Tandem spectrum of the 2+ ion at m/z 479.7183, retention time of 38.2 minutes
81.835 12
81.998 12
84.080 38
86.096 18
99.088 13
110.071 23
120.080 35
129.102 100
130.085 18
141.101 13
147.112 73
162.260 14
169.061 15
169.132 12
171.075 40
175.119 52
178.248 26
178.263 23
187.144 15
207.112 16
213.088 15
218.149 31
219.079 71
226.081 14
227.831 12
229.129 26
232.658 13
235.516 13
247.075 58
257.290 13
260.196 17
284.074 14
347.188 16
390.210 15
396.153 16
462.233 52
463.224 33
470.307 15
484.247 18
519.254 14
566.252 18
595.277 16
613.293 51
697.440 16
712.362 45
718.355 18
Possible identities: {"DMVEHEAK": "almost certain"}
Mods: none | Elemental formula: C39H63N11O15S | Bonds covered: 6 of 7 | Measured neutral mass: 957.422 Da
Assignments: y1 (147.112) | y2 (218.149) | y3 (347.188) | y4 (484.247) | y5 (613.293) | y6 (712.362) | b2 (247.075) | y1-H2O (129.102) | y1-NH3 (130.085) | y5-H2O (595.277) | a2 (219.079) | int EHE (396.153) | imm. K-NH3 (84.080) | imm. H (110.071)

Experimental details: Conditions of this sample: organism: Saccharomyces cerevisiae. Protein digestion was performed with trypsin. Fragmentation technique: HCD.